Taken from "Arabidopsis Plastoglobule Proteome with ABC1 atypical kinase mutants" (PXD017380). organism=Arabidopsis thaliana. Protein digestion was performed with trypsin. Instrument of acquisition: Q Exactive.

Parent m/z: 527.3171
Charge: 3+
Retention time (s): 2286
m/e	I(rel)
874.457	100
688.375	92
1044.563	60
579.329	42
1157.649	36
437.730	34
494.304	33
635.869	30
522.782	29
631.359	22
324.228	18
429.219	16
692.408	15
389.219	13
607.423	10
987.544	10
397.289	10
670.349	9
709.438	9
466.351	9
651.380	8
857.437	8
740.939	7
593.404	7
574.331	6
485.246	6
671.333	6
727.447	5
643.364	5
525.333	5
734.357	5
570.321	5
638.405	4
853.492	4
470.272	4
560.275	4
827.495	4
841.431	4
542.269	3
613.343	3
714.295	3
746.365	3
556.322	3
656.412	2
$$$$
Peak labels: 874.457: y8, 688.375: y7, 1044.563: y10, 579.329: y11++, 1157.649: y11, 437.730: y8++, 635.869: y12++, 522.782: y10++, 631.359: y6, 324.228: internal PLI, 429.219: y8-NH3++, 692.408: y13++, 389.219: y4, 607.423: internal PLILGI, 987.544: y9, 857.437: y8-NH3, 740.939: y14++, 593.404: b6, 574.331: y5
Shortlist:
  VPLILGIWGGK[+57.0215]GQGK, 70%